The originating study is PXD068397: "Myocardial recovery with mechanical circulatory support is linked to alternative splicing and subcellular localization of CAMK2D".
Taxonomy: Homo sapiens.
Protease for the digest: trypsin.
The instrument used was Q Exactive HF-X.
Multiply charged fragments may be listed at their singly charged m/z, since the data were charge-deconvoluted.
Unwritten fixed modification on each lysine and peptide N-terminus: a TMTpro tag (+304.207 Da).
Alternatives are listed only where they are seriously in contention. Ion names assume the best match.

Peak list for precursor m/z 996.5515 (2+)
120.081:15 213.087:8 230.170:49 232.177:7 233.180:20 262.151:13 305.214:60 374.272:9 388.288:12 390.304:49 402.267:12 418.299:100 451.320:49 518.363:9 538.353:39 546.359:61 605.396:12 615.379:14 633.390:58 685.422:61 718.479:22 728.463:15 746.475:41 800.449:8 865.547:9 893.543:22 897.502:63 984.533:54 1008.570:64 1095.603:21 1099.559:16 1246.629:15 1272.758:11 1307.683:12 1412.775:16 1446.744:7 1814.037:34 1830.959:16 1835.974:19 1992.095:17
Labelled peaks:
ion	m/z
y1 +K	451.320
y2 +S	538.353
y3 +F	685.422
y4 +D	800.449
y5 +P	897.502
y6 +S	984.533
y7 +D	1099.559
y8 +F	1246.629
y10 +SL	1446.744
b1 +L	418.299
b2 +Q	546.359
b3 +S	633.390
b4 +L	746.475
b5 +F	893.543
b6 +D	1008.570
b7 +S	1095.603
b9 +PD	1307.683
b3-H2O	615.379
b4-H2O	728.463
a1	390.304
a2	518.363
a3	605.396
a4	718.479
a5	865.547
parent	1992.095
internal-PD	213.087
imm. F	120.081
intact tag	305.214
Peptide call: LQSLFDSPDFSK
Confidence: 0.99
Elemental formula: C79[13C]14H144N16[15N]4O27
Calculated mass: 1991.0861 Da
Mass error: +1.2 ppm
Cleavages seen: 11 of 11
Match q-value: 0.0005
Protein: Pigment epithelium-derived factor (SERPINF1, P36955)
Location: 334-345